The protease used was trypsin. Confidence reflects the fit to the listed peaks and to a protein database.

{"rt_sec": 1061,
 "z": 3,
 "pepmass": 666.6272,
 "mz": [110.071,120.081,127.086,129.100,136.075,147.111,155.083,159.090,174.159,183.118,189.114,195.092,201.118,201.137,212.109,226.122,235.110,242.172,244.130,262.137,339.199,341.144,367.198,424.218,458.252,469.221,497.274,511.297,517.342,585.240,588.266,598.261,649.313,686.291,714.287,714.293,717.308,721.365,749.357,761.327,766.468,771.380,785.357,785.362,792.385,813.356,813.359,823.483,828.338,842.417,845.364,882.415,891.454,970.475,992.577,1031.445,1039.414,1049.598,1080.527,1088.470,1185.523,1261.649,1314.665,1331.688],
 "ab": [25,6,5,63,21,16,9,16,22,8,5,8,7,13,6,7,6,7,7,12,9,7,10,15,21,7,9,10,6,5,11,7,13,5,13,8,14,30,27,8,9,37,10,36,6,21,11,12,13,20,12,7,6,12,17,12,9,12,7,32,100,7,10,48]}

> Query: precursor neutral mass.
Taking the proton mass 1.00728 off the m/z and then multiplying by 3 gives 1996.860 Da.

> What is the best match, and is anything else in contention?
HGM[Oxidation]KDEVPGWQEYYDK (confident, 99%)

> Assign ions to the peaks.
- H immonium, 110.071
- y1-H2O, 129.100
- Y immonium, 136.075
- y1, 147.111
- W immonium, 159.090
- y2-H2O, 244.130
- y2, 262.137
- internal PGWQ, 469.221
- b5, 585.240
- y4, 588.266
- internal PGWQE, 598.261
- a6, 686.291
- b6, 714.287
- y5, 717.308
- b7-CH4SO, 749.357
- internal PGWQEY, 761.327
- a7, 785.362
- b7, 813.356
- y6-NH3, 828.338
- y6, 845.364
- y7, 1031.445
- y8, 1088.470
- y9, 1185.523

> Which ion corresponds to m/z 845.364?
That peak, m/z 845.364, is y6: the last 6 residues (QEYYDK), charge 1+.